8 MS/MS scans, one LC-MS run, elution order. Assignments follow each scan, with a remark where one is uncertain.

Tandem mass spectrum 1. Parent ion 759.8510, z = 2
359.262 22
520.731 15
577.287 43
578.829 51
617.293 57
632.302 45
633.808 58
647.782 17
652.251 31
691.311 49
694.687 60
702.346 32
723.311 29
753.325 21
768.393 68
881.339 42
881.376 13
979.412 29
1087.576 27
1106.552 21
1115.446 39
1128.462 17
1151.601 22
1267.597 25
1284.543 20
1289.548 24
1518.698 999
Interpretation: HDDFHVSGYGVSAK
Probability correct: 90%
Ion assignments: y12++ = 633.808; b5+ = 652.251; y13++ = 691.311; y8+ = 768.393; b10+ = 1115.446; y11+ = 1151.601; precursor+ = 1518.698

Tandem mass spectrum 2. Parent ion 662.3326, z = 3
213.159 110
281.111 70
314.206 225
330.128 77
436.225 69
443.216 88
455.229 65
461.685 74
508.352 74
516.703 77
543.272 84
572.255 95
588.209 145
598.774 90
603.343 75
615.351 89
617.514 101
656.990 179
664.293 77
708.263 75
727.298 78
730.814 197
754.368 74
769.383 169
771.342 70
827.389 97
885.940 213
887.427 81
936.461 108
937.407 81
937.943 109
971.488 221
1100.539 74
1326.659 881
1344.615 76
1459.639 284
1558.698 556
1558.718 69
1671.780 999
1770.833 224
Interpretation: ITVLVDDEETTFEMSKK
Probability correct: 99%
Ion assignments: int VL = 213.159; b3+ = 314.206; int VDD = 330.128; int LVDD = 443.216; b5-H2O+ = 508.352; y11-NH3++ = 664.293; y6+ = 769.383; y13-NH3++ = 771.342; y14-H2O++ = 827.389; y15++ = 885.940; y16++ = 936.461; y8+ = 971.488; y9+ = 1100.539; y11+ = 1344.615; y12+ = 1459.639; y13+ = 1558.698; y14+ = 1671.780; y15+ = 1770.833

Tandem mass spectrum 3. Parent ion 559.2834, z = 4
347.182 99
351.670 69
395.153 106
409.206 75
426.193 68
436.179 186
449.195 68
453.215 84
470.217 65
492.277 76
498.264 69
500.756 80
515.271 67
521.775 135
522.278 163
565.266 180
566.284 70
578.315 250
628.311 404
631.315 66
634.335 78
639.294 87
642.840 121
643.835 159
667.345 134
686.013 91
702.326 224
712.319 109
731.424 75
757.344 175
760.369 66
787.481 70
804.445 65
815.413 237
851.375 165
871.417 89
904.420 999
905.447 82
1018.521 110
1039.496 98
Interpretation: YLKSDEDVEILNIHGEGFR
Probability correct: 90%
Ion assignments: y6++ = 351.670; b7++ = 426.193; b4+ = 492.277; y9++ = 521.775; y9++ M+1 = 522.278; y5+ = 565.266; y10++ = 578.315; y11-NH3++ = 634.335; y11++ = 642.840; y6+ = 702.326; y7+ = 815.413; b7+ = 851.375

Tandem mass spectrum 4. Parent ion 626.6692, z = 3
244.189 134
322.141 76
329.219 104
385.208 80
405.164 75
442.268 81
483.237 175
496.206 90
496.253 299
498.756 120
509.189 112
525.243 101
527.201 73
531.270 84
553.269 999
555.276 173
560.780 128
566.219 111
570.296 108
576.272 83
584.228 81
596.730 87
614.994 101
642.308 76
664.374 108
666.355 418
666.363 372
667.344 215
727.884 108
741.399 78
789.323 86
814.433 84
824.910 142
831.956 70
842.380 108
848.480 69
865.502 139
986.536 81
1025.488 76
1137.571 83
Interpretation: EAGDTALKEVVVIGYGTR
Probability correct: 60%
Close rivals: another sequence or form, 40%
Ion assignments: int YGT = 322.141; int ALKE = 442.268; y4+ = 496.253; b10-H2O++ = 498.756; b6-H2O+ = 527.201; y5+ = 553.269; y6+ = 666.355

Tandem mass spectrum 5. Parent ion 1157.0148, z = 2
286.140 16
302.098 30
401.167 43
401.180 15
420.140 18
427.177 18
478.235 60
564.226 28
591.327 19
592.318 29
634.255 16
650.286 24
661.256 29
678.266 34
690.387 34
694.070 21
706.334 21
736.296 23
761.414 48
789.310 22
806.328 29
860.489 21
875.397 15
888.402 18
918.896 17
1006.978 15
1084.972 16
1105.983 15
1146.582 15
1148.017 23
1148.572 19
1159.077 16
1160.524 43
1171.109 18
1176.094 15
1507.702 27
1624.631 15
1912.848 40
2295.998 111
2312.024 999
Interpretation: DGEVYNGADDDGSGTVAVIEMAK
Probability correct: 90%
Ion assignments: int GEV = 286.140; b3+ = 302.098; b4+ = 401.167; y4+ = 478.235; b5+ = 564.226; y5+ = 591.327; b6-NH3+ = 661.256; b6+ = 678.266; y6+ = 690.387; y7+ = 761.414; b8-NH3+ = 789.310; b8+ = 806.328; y8+ = 860.489; y18++ = 875.397; precursor-H2O++ = 1148.017; y15+ = 1507.702; y19+ = 1912.848

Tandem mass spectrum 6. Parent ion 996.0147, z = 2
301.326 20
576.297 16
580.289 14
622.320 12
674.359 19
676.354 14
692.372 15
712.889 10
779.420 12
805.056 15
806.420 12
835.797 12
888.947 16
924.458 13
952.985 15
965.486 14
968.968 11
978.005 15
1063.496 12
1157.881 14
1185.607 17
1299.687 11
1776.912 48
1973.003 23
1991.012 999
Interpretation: VDVQHLNPDWLVFSGHK
Probability correct: 90%
Ion assignments: y6+ = 674.359; b6+ = 692.372; b7+ = 806.420; y15++ = 888.947; y10+ = 1185.607; y15+ = 1776.912; precursor+ = 1991.012

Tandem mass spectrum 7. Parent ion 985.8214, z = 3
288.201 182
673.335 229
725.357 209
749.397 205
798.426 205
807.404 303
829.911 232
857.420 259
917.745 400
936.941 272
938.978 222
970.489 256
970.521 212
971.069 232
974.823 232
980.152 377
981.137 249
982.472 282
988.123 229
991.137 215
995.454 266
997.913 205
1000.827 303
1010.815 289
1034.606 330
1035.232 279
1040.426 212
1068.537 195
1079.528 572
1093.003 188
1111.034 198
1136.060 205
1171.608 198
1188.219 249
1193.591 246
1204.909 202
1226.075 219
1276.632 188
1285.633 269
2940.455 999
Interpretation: GTVQADILKEDQAQNTC(+57.02)IFSTEFALR
Probability correct: 60%
Close rivals: another sequence or form, 40%
Ion assignments: y2+ = 288.201; b8+ = 798.426; b17++ = 936.941; y8+ = 970.489; precursor-NH3+++ = 980.152; y18++ = 1079.528; y19++ = 1136.060; y22-H2O++ = 1276.632; y22++ = 1285.633

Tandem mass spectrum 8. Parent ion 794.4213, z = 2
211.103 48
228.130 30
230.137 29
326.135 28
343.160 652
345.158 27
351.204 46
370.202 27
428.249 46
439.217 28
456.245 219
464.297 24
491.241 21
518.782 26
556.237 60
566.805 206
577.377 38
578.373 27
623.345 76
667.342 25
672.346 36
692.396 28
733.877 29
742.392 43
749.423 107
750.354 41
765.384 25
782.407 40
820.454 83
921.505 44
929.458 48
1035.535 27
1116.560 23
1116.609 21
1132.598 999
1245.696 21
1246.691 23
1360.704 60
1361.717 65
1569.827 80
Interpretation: NEVIKQQPFDLEK
Probability correct: 45%
Close rivals: another sequence or form, 55%
Ion assignments: b3-NH3+ = 326.135; b3+ = 343.160; a4+ = 428.249; b4-NH3+ = 439.217; b4+ = 456.245; y9++ = 566.805; y10++ = 623.345; y9+ = 1132.598

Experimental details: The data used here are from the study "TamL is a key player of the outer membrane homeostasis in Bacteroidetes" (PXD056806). The sample under study is from Flavobacterium johnsoniae. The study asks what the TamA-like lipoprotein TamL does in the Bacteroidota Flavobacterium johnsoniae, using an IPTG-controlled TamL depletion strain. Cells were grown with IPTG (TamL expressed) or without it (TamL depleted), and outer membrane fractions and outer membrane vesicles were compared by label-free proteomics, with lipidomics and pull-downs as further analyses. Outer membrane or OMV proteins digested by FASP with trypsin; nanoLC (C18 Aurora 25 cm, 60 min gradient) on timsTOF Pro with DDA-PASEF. Peptides were generated by digestion with trypsin. Instrument = timsTOF Pro.